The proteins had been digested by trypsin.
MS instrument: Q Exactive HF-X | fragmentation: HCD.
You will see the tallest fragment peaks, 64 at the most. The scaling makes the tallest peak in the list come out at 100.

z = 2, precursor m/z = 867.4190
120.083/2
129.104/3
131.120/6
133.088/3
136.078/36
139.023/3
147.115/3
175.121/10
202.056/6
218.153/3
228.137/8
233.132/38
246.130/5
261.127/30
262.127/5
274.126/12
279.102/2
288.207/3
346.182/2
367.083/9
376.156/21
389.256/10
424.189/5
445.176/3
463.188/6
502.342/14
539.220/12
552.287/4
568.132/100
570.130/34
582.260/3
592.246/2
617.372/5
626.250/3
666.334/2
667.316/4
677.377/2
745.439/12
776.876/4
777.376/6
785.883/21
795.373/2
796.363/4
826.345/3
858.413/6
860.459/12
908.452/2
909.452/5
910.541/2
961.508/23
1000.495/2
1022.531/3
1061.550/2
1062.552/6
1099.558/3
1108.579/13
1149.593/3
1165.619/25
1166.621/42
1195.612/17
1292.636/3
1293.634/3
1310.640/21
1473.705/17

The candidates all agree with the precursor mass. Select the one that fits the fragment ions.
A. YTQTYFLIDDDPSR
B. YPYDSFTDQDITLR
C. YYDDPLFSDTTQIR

Selected: B, YPYDSFTDQDITLR. b and y ions matched: 2 for A, 16 for B and 4 for C.

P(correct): 99%
Marked peaks:
y1 175.12
y2 288.21
y3 389.26
y4 502.34
y5 617.37
y7 860.46
y8 961.51
y9 1108.58
y10 1195.61
y11 1310.64
y12 1473.71
y13(2+) 785.88
b2 261.13
b3 424.19
b4 539.22
b5 626.25
y11-18 1292.64
y13-18(2+) 776.88
y13-17(2+) 777.38
a2 233.13
precursor-18(2+) 858.41
int YD 279.10
int PYD 376.16
int PYDS 463.19
imm F 120.08
imm Y 136.08
y11-18 M+1 1293.63